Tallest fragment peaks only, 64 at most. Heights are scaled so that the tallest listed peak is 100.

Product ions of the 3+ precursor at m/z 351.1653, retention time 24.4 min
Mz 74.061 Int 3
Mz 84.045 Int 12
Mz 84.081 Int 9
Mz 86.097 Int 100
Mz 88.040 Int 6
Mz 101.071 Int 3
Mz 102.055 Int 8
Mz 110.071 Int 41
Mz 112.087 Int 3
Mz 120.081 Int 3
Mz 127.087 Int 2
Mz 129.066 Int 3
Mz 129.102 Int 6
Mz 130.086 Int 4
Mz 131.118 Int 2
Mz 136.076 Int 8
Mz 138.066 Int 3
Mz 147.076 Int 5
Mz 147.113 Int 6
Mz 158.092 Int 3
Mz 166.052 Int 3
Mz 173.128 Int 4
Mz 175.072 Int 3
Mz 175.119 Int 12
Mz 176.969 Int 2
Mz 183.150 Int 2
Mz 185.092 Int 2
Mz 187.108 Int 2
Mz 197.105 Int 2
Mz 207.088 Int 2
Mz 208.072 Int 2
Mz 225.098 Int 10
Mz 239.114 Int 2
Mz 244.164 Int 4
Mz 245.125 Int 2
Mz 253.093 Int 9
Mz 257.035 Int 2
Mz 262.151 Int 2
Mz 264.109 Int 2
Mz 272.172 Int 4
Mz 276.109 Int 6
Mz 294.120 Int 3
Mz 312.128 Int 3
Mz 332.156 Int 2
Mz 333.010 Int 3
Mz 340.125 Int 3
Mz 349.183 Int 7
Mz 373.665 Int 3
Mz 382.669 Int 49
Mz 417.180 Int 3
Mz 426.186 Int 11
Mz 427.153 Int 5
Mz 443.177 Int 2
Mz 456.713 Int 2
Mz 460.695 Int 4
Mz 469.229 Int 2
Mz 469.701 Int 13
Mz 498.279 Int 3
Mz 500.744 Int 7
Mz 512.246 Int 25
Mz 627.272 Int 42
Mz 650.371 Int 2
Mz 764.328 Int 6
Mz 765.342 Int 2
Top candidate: LSSHDYSSR - 99%
Molecular formula: C43H66N14O17
Calculated mass: 1050.4730 Da
Share of listed intensity explained: 75%
Cleavages seen: 8 of 8
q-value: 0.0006
Protein match: Protein bassoon (Bsn, O88737)
Residues: 3464-3472
Fragment matches:
Mz 74.061 Int 3 ?
Mz 84.045 Int 12 ?
Mz 84.081 Int 9 ?
Mz 86.097 Int 100 imm L/I
Mz 88.040 Int 6 imm D
Mz 101.071 Int 3 ?
Mz 102.055 Int 8 ?
Mz 110.071 Int 41 imm H
Mz 112.087 Int 3 imm R-NH3
Mz 120.081 Int 3 ?
Mz 127.087 Int 2 ?
Mz 129.066 Int 3 ?
Mz 129.102 Int 6 ?
Mz 130.086 Int 4 ?
Mz 131.118 Int 2 ?
Mz 136.076 Int 8 imm Y
Mz 138.066 Int 3 ?
Mz 147.076 Int 5 int(SS-CO)
Mz 147.113 Int 6 ?
Mz 158.092 Int 3 y(1)-NH3+
Mz 166.052 Int 3 ?
Mz 173.128 Int 4 a(2)+
Mz 175.072 Int 3 int(SS)
Mz 175.119 Int 12 y(1)+
Mz 176.969 Int 2 ?
Mz 183.150 Int 2 ?
Mz 185.092 Int 2 ?
Mz 187.108 Int 2 ?
Mz 197.105 Int 2 int(SH-CO)
Mz 207.088 Int 2 int(SH-H2O)
Mz 208.072 Int 2 ?
Mz 225.098 Int 10 int(SH)
Mz 239.114 Int 2 ?
Mz 244.164 Int 4 ?
Mz 245.125 Int 2 y(2)-NH3+
Mz 253.093 Int 9 int(HD)
Mz 257.035 Int 2 ?
Mz 262.151 Int 2 y(2)+
Mz 264.109 Int 2 ?
Mz 272.172 Int 4 ?
Mz 276.109 Int 6 ?
Mz 294.120 Int 3 int(SSH-H2O)
Mz 312.128 Int 3 int(SSH)
Mz 332.156 Int 2 y(3)-NH3+
Mz 333.010 Int 3 ?
Mz 340.125 Int 3 int(SHD)
Mz 349.183 Int 7 y(3)+
Mz 373.665 Int 3 y(6)-H2O++
Mz 382.669 Int 49 y(6)++
Mz 417.180 Int 3 y(7)-H2O++
Mz 426.186 Int 11 y(7)++
Mz 427.153 Int 5 ?
Mz 443.177 Int 2 ?
Mz 456.713 Int 2 ?
Mz 460.695 Int 4 y(8)-H2O++
Mz 469.229 Int 2 ?
Mz 469.701 Int 13 y(8)++
Mz 498.279 Int 3 ?
Mz 500.744 Int 7 ?
Mz 512.246 Int 25 y(4)+
Mz 627.272 Int 42 y(5)+
Mz 650.371 Int 2 ?
Mz 764.328 Int 6 y(6)+
Mz 765.342 Int 2 ?

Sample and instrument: Derived from Mus musculus. The sample: genotype: wild type. Proteins were digested with trypsin. Mass spectrometer: Q Exactive Plus. Fragmentation method: HCD.